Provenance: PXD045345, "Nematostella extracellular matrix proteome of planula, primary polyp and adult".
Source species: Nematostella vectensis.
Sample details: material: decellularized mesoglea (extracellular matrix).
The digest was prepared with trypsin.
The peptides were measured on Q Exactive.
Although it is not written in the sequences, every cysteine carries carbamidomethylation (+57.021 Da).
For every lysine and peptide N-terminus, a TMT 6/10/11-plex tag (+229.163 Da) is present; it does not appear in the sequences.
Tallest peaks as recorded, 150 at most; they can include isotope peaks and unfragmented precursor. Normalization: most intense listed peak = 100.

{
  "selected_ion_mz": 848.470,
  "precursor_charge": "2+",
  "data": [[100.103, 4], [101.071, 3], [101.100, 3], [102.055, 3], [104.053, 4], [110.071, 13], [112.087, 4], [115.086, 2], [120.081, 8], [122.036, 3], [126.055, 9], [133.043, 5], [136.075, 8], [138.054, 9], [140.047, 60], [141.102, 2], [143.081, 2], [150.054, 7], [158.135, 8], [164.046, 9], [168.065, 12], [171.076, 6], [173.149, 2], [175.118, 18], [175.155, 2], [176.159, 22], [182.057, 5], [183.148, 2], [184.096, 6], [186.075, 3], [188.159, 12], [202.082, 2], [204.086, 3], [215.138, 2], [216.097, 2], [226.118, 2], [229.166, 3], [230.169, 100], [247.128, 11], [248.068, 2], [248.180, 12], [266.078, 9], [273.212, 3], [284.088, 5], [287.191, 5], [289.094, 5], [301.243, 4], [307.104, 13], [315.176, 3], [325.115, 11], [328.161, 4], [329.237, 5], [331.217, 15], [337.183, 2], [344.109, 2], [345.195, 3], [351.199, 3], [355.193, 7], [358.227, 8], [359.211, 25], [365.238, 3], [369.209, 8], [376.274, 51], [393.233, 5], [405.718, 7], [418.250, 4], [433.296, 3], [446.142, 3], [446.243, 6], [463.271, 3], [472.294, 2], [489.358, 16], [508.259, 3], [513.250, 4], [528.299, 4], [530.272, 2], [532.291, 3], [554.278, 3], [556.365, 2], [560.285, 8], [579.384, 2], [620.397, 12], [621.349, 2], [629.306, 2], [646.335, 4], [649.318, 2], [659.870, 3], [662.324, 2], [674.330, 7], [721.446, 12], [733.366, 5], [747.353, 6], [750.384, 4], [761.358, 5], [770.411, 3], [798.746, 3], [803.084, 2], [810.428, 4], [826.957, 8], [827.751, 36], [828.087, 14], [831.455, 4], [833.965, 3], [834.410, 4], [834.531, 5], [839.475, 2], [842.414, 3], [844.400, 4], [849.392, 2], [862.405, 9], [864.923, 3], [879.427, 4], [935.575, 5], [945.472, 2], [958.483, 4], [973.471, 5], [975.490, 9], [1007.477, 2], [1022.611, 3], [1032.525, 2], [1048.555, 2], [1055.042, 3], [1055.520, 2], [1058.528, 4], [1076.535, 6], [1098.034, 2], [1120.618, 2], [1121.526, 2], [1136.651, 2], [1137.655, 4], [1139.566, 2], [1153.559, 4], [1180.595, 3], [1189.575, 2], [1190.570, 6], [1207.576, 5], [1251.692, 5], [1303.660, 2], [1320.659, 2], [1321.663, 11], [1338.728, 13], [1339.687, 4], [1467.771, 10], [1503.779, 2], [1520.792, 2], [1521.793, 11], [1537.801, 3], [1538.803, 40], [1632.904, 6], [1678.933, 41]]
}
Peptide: ESNNSTLTMLK [confident]
Modified residues: only the fixed ones
Elemental formula: C66[13C]8H128N16[15N]2O24S
Theoretical neutral mass: 1694.9279 Da
Matched intensity: 32%
Bonds covered: 10 of 10
Protein: Cyclic nucleotide-binding domain-containing protein (NEMVEDRAFT_v1g60052, A7RH57)
Residues: 283-293
Precursor neutral mass: 1694.925 Da
Order not shown by the fragments: none
Interpreted peaks: 102.055: immonium E; 104.053: immonium M; 230.169: intact tag; 331.217: a(1)+; 359.211: b(1)+; 376.274: y(1)+; 418.250: a(2)+; 446.243: b(2)+; 489.358: y(2)+; 532.291: a(3)+; 560.285: b(3)+; 620.397: y(3)+; 646.335: a(4)+; 674.330: b(4)+; 721.446: y(4)+; 733.366: a(5)+; 761.358: b(5)+; 834.410: a(6)+; 834.531: y(5)+; 844.400: b(6)-H2O+; 862.405: b(6)+; 935.575: y(6)+; 975.490: b(7)+; 1022.611: y(7)+; 1058.528: b(8)-H2O+; 1076.535: b(8)+; 1136.651: y(8)+; 1189.575: b(9)-H2O+; 1207.576: b(9)+; 1320.659: b(10)+